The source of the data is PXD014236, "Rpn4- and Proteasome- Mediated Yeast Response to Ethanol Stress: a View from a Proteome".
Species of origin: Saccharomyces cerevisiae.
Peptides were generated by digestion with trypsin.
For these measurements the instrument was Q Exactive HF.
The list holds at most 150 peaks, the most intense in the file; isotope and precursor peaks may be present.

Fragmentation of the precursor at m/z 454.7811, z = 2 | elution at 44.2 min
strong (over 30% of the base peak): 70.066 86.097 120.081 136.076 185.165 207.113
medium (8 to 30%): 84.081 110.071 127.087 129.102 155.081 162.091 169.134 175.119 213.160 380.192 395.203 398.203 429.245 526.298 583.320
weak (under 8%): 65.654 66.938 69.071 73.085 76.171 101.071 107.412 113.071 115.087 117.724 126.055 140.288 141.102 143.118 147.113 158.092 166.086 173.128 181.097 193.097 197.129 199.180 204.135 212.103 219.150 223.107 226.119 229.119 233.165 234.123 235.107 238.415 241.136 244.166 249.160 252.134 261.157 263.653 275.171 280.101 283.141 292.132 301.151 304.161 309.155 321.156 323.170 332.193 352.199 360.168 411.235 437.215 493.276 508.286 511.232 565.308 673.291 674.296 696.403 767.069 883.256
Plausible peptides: {"VLIGPPGAGK": 0.99}
PTMs: none | Protein: Adenylate kinase (ADK1, P07170) | Measured neutral mass: 907.548 Da | Cleavage: one end was not made by the enzyme | Order not shown by the fragments: V1-L2
Interpreted peaks: imm. P at 70.066; imm. K-NH3 at 84.081; imm. L/I at 86.097; int GP-CO at 127.087; y1-H2O at 129.102; y1 at 147.113; int GP at 155.081; a2 at 185.165; y2 at 204.135; b2 at 213.160; int PGA at 226.119; int GPP at 252.134; y6^2 at 263.653; y3 at 275.171; int PGAG at 283.141; int GPPG at 309.155; int PPGA at 323.170; y4 at 332.193; int PPGAG at 380.192; y5 at 429.245; y6 at 526.298; y7 at 583.320; y8 at 696.403